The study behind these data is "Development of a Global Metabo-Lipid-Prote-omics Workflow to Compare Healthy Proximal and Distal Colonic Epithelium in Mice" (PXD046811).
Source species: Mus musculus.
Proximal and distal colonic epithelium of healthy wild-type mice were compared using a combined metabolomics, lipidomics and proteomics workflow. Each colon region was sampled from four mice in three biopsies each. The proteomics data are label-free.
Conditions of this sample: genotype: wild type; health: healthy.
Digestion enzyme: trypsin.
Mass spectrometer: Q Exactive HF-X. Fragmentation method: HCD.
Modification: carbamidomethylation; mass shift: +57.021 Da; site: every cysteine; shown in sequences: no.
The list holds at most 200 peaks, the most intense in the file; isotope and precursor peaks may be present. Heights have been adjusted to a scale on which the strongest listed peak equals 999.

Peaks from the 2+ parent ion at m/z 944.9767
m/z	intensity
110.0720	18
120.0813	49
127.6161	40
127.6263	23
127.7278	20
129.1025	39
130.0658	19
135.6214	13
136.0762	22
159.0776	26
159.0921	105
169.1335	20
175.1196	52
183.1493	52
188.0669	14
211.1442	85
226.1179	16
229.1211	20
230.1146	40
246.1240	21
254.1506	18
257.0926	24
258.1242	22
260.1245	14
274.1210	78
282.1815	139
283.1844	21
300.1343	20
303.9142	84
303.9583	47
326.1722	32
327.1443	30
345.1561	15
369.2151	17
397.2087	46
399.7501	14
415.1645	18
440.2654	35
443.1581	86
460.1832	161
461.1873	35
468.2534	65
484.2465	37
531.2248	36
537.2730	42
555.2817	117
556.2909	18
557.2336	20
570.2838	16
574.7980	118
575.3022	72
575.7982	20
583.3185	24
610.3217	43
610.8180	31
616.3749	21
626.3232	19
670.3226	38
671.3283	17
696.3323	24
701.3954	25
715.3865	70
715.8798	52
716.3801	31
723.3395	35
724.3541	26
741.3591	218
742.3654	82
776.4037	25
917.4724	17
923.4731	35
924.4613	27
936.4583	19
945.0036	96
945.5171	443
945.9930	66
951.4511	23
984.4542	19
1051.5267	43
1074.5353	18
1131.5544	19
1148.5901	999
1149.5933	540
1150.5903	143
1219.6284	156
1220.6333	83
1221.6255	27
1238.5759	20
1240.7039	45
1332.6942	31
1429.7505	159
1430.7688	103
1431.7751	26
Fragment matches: 175.1196 is y1 +R, 616.3749 is y5, 776.4037 is y6 +C, 923.4731 is y7 +F, 1051.5267 is y9 +GA, 1148.5901 is y10 +P, 574.7980 is y10 2+, 1219.6284 is y11 +A, 610.3217 is y11 2+, 1332.6942 is y12 +L, 1429.7505 is y13 +P, 715.3865 is y13 2+, 274.1210 is b2 +WS, 345.1561 is b3 +A, 460.1832 is b4 +D, 557.2336 is b5 +P, 670.3226 is b6 +L, 741.3591 is b7 +A, 1131.5544 is y10-NH3, 327.1443 is b3-H2O, 723.3395 is b7-H2O, 246.1240 is a2, 936.4583 is p-NH3 2+, 159.0776 is int SA, 183.1493 is int PL-CO, 211.1442 is int PL, 226.1179 is int APG, 230.1146 is int TQ, 282.1815 is int PLA, 326.1722 is int DPL, 397.2087 is int ADPL, 120.0813 is Imm-F, 159.0921 is Imm-W, 283.1844 is int PLA 13C, 461.1873 is b4 13C, 575.3022 is y10 2+ 13C, 610.8180 is y11 2+ 13C, 671.3283 is b6 13C, 742.3654 is b7 13C, 1149.5933 is y10 13C, 1150.5903 is y10 13C2, 1220.6333 is y11 13C
Candidate peptides:
1) WSADPLAPGAFCTQIVR | 99%
Mass error: +4.6 ppm
Bond coverage: 11 of 16
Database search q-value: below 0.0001
Source protein: AHNAK nucleoprotein 2 (Ahnak2, A0A7N9VR94)